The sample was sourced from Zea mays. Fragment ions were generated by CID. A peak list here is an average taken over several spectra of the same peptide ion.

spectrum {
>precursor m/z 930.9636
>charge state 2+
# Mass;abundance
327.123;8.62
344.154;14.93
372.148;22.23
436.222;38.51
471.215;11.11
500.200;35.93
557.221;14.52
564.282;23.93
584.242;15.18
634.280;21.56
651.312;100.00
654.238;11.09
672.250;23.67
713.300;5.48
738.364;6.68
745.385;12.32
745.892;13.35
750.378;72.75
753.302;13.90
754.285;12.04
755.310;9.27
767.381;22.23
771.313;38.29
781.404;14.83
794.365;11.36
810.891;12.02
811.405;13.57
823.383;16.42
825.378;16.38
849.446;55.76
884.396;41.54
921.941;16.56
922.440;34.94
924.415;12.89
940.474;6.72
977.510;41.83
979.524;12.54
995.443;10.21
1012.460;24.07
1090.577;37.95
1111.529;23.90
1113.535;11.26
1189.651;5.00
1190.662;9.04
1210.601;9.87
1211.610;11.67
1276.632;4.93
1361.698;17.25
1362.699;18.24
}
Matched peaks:
ion	m/z
y6	651.312
y7	750.378
y8	849.446
y9	977.510
b10	884.396
y4	436.222
b9	771.313
y10	1090.577
b6	500.200
parent-NH3 2+	922.440
b11	1012.460
y5	564.282
b12	1111.529
b8	672.250
b5	372.148
y6-NH3	634.280
y13 isotope	1362.699
y13	1361.698
parent-H2O 2+	921.941
a5	344.154
b7	557.221
b9-H2O	753.302
y14 2+ isotope	745.892
y14 2+	745.385
b9-NH3	754.285
b13 isotope	1211.610
b8-H2O	654.238
b11-NH3	995.443
b13	1210.601
y11	1189.651
Possible peptides: {"N[Deamidated]GGAAQGDVLQVVSQGFGR": "high"}
Molecular formula: C78H125N25O28; Monoisotopic mass: 1859.9126 Da; Intensity explained: 79%; Order not fixed by the main ion series: N1-A5, G16-R19